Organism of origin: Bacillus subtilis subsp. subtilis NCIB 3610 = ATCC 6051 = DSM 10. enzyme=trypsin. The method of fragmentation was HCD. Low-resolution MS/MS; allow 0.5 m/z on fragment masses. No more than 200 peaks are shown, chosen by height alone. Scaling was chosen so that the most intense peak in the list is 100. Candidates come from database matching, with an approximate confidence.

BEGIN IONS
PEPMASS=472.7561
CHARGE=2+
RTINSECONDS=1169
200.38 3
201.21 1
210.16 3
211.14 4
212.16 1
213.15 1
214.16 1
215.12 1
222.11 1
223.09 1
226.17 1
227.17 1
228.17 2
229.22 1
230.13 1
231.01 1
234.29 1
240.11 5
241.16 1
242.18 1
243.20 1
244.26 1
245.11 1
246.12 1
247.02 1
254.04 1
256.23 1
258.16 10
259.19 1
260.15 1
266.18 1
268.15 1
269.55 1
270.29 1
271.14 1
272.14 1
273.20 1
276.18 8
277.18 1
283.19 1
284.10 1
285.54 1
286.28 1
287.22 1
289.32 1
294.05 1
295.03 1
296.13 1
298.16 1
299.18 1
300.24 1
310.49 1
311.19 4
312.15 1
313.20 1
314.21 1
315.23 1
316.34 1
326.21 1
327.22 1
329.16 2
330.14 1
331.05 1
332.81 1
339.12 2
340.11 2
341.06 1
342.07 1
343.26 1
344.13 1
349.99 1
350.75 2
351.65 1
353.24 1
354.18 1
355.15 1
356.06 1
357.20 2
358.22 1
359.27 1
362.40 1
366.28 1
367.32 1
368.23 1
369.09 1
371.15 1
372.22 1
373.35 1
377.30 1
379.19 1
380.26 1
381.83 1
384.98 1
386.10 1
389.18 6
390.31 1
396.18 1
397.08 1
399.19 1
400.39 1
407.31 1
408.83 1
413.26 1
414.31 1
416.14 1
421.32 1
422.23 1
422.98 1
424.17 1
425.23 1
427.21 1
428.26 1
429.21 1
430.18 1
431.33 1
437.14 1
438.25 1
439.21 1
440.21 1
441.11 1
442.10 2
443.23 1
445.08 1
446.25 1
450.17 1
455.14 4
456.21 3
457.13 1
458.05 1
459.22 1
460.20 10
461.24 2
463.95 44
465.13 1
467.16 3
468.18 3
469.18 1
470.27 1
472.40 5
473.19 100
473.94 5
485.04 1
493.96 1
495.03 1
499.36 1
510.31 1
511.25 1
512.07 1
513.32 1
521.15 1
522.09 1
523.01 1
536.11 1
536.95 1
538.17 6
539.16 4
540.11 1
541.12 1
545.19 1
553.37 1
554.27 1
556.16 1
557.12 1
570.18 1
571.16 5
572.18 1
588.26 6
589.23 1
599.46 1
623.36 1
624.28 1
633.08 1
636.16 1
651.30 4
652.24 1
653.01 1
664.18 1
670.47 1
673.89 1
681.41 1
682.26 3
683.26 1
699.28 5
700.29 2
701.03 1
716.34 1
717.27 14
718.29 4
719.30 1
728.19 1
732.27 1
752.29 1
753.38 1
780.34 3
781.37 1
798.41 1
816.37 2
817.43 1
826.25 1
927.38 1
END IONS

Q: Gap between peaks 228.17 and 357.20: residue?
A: The match is glutamate (E): gap 129.03, residue mass 129.04.

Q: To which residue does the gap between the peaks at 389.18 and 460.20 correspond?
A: Gap of 71.02 observed, consistent with residue mass 71.04 for alanine (A).

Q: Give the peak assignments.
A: 276.18 [y2 +EK] | 389.18 [y3 +L] | 460.20 [y4 +A] | 588.26 [y5 +Q] | 717.27 [y6 +E] | 816.37 [y7 +V] | 228.17 [b2 +QV] | 357.20 [b3 +E] | 258.16 [y2-H2O] | 570.18 [y5-H2O] | 571.16 [y5-NH3] | 699.28 [y6-H2O] | 210.16 [b2-H2O] | 211.14 [b2-NH3] | 339.12 [b3-H2O] | 340.11 [b3-NH3] | 467.16 [b4-H2O] | 468.18 [b4-NH3] | 538.17 [b5-H2O] | 651.30 [b6-H2O] | 780.34 [b7-H2O] | 329.16 [a3] | 463.95 [p-H2O^2+] | 358.22 [b3 13C] | 390.31 [y3 13C] | 461.24 [y4 13C] | 469.18 [b4-NH3 13C] | 572.18 [y5-NH3 13C] | 589.23 [y5 13C] | 652.24 [b6-H2O 13C] | 700.29 [y6-H2O 13C] | 718.29 [y6 13C] | 781.37 [b7-H2O 13C] | 817.43 [y7 13C]

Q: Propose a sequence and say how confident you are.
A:
* QVEQALEK (high, 99%)

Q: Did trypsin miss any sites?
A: Missed sites: 0.